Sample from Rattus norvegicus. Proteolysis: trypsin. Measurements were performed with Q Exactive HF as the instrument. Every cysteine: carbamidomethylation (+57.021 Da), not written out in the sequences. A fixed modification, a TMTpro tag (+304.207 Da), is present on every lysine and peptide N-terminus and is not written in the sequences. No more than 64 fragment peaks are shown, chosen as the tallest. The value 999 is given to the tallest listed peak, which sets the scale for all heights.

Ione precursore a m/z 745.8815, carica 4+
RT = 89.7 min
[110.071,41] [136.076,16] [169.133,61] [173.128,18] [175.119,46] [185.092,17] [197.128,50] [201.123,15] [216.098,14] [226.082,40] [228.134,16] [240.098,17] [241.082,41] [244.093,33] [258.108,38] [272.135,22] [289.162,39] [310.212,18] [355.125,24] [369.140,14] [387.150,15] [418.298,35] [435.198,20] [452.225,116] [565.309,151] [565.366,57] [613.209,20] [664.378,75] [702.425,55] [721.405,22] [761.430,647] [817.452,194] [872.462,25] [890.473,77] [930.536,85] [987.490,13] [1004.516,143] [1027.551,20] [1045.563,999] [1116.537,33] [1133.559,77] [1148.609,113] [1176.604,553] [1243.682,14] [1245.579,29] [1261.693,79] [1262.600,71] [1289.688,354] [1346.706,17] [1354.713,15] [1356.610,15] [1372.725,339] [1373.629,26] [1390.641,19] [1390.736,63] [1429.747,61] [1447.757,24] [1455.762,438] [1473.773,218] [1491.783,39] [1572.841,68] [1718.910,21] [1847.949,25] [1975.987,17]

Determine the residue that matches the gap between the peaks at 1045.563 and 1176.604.
The peaks are 131.041 apart, matching methionine (M) with residue mass 131.040.

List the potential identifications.
IFHDLDMLTTVQEENEPVIYNR
Reliability: very strong, 99%

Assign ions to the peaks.
b6+	1045.563
y6+	761.430
b7+	1176.604
b8+	1289.688
b9-H2O+	1372.725
b10-H2O+	1473.773
b4+	817.452
y4+	565.309
y8+	1004.516
y3+	452.225
a7+	1148.609
b5+	930.536
a8+	1261.693
y9+	1133.559
y7+	890.473
y5+	664.378
y10+	1262.600
b11-H2O+	1572.841
b9+	1390.736
int PV-CO	169.133
b2+	565.366
b3+	702.425
int PV	197.128
y1+	175.119
imm. H	110.071
int EN-H2O	226.082
y2+	289.162
b10+	1491.783
int QE	258.108
b1+	418.298
y9-NH3+	1116.537
int EN	244.093
y10-NH3+	1245.579
y11-NH3+	1373.629
y7-H2O+	872.462
b13+	1847.949
y2-NH3+	272.135
b12+	1718.910
y3-NH3+	435.198
b6-H2O+	1027.551
int TV-CO	173.128
int PVI	310.212
int QE-H2O	240.098
int VQ	228.134
imm. Y	136.076
int QEE	387.150
int TV	201.123
int QEE-H2O	369.140
int EN-CO	216.098
y8-NH3+	987.490

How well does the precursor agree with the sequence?
Using the theoretical m/z of 745.8816, one obtains an error of -0.1 ppm.

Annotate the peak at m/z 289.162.
m/z 289.162 = y2+; the last 2 residues (NR), charge 1+.

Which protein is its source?
Serine beta-lactamase-like protein LACTB, mitochondrial (Lactb, D3ZFJ6), residues 353 to 374.